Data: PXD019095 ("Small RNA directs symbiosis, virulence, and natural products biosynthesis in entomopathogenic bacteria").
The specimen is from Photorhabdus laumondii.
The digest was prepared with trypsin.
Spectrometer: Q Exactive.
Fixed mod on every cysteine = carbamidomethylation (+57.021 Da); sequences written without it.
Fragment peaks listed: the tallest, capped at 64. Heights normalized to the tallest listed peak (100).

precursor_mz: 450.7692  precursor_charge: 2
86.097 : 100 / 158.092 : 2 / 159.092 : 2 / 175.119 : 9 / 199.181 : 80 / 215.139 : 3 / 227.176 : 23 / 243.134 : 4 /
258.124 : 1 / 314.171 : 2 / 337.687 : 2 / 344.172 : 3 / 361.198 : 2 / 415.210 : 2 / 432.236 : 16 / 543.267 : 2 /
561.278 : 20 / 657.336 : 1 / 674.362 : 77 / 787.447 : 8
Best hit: LILEAWR
Assignment confidence: 0.99
Also possible: none
Elemental formula: C43H69N11O10
Calculated mass: 899.5229 Da
Explained intensity: 100%
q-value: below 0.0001
Protein match: RNA polymerase-binding transcription factor DksA (dksA, A0A6L9JXM0)
Location: 42-48
Taxon: Photorhabdus laumondii
Measured neutral mass: 899.524 Da
Order not fixed by the main ion series: none
Marked peaks: y1 at 175.119 | y2 at 361.198 | y3 at 432.236 | y4 at 561.278 | y5 at 674.362 | y5++ at 337.687 | y6 at 787.447 | b2 at 227.176 | y1-NH3 at 158.092 | y2-NH3 at 344.172 | y3-NH3 at 415.210 | y4-H2O at 543.267 | y5-NH3 at 657.336 | a2 at 199.181 | internal LE-CO at 215.139 | internal LE at 243.134 | internal AW at 258.124 | internal LEA at 314.171 | immonium L/I at 86.097 | immonium W at 159.092